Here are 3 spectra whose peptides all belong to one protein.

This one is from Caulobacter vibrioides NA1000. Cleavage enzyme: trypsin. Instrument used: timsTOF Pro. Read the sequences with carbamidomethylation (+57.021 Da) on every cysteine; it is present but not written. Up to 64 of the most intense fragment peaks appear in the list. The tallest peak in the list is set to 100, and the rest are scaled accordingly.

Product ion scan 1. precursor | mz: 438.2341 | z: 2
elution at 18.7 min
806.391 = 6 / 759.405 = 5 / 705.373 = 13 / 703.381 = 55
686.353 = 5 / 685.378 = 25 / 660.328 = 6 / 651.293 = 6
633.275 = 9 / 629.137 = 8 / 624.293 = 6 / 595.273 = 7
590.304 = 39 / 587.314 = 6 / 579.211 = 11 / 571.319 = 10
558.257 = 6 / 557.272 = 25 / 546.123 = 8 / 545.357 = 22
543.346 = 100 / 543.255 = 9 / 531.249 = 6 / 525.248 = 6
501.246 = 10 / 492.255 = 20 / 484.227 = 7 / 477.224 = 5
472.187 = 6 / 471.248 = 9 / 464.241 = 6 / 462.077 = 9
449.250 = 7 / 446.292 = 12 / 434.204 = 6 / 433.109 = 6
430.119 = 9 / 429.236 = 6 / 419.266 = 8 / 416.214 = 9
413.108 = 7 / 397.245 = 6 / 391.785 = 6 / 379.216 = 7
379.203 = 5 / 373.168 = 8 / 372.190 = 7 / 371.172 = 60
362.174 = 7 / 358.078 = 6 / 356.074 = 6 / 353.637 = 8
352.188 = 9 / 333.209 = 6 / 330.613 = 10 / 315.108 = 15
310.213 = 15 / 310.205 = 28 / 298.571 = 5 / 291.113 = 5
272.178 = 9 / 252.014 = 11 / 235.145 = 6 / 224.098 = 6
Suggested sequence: ATCPLVSK (probable, 95%)
Annotation: 272.178 y5(2+); 310.213 internal PLV; 315.108 b3-H2O; 333.209 y3; 352.188 y6(2+); 371.172 internal CPL; 429.236 parent-H2O(2+); 446.292 y4; 525.248 b5-H2O; 543.255 b5; 543.346 y5; 685.378 y6-H2O; 686.353 y6-NH3; 703.381 y6

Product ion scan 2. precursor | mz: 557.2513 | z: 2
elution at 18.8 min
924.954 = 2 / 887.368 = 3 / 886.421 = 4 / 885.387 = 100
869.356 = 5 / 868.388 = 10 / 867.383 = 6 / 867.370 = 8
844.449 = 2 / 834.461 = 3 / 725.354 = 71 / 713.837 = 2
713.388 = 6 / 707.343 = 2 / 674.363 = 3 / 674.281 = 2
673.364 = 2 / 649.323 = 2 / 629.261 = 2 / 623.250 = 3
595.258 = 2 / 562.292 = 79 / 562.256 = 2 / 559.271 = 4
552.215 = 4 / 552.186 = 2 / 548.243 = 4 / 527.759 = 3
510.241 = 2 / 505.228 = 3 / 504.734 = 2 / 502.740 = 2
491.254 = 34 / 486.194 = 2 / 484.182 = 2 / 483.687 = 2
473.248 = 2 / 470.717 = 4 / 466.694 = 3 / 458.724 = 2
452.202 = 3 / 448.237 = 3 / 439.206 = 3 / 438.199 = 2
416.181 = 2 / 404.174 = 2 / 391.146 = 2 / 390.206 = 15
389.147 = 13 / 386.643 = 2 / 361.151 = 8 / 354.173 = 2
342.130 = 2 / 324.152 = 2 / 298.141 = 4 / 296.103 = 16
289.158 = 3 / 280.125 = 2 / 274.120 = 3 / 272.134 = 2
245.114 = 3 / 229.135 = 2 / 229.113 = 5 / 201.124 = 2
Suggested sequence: DICYATTNR (secure, 99%)
Annotation: 201.124 a2; 272.134 y2-NH3; 274.120 internal IC; 289.158 y2; 354.173 y6-H2O(2+); 361.151 a3; 389.147 b3; 390.206 y3; 473.248 y4-H2O; 491.254 y4; 548.243 parent-H2O(2+); 552.215 b4; 562.292 y5; 623.250 b5; 707.343 y6-H2O; 725.354 y6; 867.383 y7-H2O; 885.387 y7

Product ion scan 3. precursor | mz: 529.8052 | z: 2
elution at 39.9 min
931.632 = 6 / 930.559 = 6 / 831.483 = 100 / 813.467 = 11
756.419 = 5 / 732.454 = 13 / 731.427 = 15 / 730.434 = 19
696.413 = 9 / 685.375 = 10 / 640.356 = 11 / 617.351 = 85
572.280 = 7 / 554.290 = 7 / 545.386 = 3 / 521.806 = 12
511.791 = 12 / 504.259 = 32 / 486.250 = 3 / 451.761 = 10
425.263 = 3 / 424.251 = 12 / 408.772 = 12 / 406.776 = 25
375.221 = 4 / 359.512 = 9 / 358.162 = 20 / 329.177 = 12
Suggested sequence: GAVTLIEDLK (secure, 99%)
Annotation: 329.177 b4; 358.162 internal IED; 375.221 y3; 424.251 b5-H2O; 486.250 y4-H2O; 504.259 y4; 617.351 y5; 730.434 y6; 813.467 y7-H2O; 831.483 y7; 930.559 y8

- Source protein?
  4-hydroxy-3-methylbut-2-enyl diphosphate reductase (ispH, Q9A345).

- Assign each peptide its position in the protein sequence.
  ATCPLVSK (104-111), GAVTLIEDLK (147-156), DICYATTNR (203-211).

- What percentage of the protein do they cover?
  8% (27 of 319 residues).